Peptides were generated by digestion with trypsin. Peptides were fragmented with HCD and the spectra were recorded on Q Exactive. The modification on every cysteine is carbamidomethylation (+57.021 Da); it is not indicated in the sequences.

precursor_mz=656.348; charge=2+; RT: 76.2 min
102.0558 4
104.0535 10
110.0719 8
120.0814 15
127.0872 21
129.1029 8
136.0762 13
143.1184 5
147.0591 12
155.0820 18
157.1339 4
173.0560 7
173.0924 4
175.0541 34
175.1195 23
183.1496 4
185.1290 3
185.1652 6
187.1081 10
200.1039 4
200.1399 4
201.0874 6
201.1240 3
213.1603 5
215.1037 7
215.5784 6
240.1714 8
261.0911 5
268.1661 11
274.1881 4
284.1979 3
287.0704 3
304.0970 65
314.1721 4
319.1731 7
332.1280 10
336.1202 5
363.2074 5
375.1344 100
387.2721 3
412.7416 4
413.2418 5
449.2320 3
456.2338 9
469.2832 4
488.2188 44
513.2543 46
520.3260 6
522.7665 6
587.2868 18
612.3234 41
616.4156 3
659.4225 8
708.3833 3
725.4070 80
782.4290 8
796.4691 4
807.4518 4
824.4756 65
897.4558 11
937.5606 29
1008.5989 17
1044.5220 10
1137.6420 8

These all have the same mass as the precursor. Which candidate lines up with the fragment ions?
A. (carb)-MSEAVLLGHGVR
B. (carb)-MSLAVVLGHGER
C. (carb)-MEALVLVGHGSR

The answer is (carb)-MEALVLVGHGSR, option C. b and y ions matched: 4 for A, 3 for B and 18 for C.

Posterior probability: 0.90
Ion assignments:
immonium E	102.0558
immonium M	104.0535
immonium H	110.0719
a1	147.0591
internal AL-CO	157.1339
internal EA-CO	173.0924
b1	175.0541
y1	175.1195
internal AL	185.1290
internal LV-CO	185.1652
internal EA	201.0874
internal LV	213.1603
internal ALV	284.1979
b2	304.0970
internal EAL	314.1721
y3	319.1731
y7²⁺	363.2074
b3	375.1344
y8²⁺	412.7416
internal EALV	413.2418
y4	456.2338
y9²⁺	469.2832
b4	488.2188
y5	513.2543
b5	587.2868
y6	612.3234
y7-NH3	708.3833
y7	725.4070
y8-NH3	807.4518
y8	824.4756
y9	937.5606
y10	1008.5989
y11	1137.6420